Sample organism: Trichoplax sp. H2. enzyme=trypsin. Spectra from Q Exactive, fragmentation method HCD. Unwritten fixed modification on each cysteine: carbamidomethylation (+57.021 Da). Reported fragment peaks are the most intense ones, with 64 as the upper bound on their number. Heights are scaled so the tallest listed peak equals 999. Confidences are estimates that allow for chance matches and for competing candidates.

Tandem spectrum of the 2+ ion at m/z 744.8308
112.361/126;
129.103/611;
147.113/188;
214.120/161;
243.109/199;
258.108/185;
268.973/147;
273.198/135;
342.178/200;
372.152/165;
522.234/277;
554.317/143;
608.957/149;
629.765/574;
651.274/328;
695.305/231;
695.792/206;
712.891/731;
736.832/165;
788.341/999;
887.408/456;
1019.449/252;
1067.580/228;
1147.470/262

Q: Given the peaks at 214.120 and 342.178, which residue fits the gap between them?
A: Observed difference: 128.058. Matching residue: glutamine (Q). Residue mass: 128.059.

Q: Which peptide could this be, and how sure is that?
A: VNQEMVHECNTK
ID confidence: confident

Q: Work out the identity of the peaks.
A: 129.103 -> y1-H2O | 147.113 -> y1 | 214.120 -> b2 | 243.109 -> int. NQ | 258.108 -> int. QE | 342.178 -> b3 | 372.152 -> int. NQE | 522.234 -> y4 | 629.765 -> y10-NH3(2+) | 651.274 -> y5 | 695.305 -> y11(2+) | 788.341 -> y6 | 887.408 -> y7

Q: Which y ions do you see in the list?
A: y1, y4, y5, y6, y7 and y11.

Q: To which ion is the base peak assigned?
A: The peak at m/z 788.341 comes from y6, that is, the last 6 residues (HECNTK), charge 1+.

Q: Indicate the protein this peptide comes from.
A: oxaloacetate tautomerase (TRIADDRAFT_32597, B3SB69, Trichoplax adhaerens), residues 137 to 148.